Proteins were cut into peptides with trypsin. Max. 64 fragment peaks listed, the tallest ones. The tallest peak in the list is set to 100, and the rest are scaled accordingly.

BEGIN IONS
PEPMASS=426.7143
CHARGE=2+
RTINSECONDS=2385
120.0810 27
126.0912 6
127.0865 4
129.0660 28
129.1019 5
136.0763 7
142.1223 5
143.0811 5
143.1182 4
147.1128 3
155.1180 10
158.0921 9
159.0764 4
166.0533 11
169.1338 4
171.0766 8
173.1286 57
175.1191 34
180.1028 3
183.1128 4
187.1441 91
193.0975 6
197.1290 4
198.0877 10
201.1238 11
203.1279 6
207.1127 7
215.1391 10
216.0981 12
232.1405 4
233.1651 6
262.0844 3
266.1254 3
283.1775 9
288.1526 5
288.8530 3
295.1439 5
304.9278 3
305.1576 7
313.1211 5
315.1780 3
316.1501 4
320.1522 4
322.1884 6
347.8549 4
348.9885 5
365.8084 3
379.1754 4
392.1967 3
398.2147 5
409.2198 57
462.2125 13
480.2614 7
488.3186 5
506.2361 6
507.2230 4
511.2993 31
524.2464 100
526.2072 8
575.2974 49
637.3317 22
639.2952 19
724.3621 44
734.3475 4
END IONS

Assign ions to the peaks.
[(175.1191, "y1 +R"), (322.1884, "y2 +F"), (409.2198, "y3 +S"), (524.2464, "y4 +D"), (637.3317, "y5 +L"), (724.3621, "y6 +S"), (129.0660, "b2 +GA"), (216.0981, "b3 +S"), (158.0921, "y1-NH3"), (305.1576, "y2-NH3"), (392.1967, "y3-NH3"), (506.2361, "y4-H2O"), (507.2230, "y4-NH3"), (198.0877, "b3-H2O"), (159.0764, "AS internal"), (173.1286, "SL-CO internal"), (183.1128, "SL-H2O internal"), (201.1238, "SL internal"), (316.1501, "SLD internal"), (120.0810, "immonium F")]

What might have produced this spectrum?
{"GASLDSFR": "99%"}